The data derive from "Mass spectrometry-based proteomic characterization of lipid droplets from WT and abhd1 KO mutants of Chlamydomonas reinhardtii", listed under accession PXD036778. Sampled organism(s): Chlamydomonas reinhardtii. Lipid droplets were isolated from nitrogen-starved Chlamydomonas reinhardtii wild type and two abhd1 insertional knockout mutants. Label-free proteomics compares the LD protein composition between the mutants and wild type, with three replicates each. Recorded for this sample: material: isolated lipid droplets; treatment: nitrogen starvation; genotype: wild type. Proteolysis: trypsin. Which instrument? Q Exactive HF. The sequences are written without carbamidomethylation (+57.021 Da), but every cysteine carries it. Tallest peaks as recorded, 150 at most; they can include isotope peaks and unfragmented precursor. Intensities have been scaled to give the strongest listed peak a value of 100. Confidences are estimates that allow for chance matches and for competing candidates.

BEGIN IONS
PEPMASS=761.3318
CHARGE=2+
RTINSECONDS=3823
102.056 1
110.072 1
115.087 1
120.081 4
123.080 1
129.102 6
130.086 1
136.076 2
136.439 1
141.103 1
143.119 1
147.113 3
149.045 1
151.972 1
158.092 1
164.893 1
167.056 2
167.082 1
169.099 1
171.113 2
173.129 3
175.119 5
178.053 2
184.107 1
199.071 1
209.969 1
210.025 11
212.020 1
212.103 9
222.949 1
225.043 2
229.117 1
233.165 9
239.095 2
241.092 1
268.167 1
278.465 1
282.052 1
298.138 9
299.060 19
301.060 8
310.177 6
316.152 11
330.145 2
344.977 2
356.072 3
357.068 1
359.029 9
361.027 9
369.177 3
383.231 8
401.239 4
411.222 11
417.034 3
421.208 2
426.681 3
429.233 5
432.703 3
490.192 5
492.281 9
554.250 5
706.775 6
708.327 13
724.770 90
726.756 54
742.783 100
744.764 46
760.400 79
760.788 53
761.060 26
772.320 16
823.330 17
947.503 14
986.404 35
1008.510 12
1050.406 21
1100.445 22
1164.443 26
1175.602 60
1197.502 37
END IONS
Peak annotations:
147.113,y1
310.177,y2
554.250,y4
772.320,y6
1050.406,y8
1164.443,y9
129.102,y1-H2O
130.086,y1-NH3
421.208,y3-H2O
1197.502,y10-CH4SO
233.165,a2
102.056,imm. E
120.081,imm. F
136.076,imm. Y
Best hit: FIPNYDAM[+15.9949]DEYK (confidence 90%)
PTMs: oxidation on M8; Molecular formula: C69H96N14O23S; Monoisotopic mass: 1520.6493 Da; Error: -0.2 ppm; Matched intensity: 15%; Bond coverage: 6 of 11; From protein: NADH dehydrogenase [ubiquinone] 1 beta subcomplex subunit 9 (CHLRE_11g467668v5, Q6UKY8)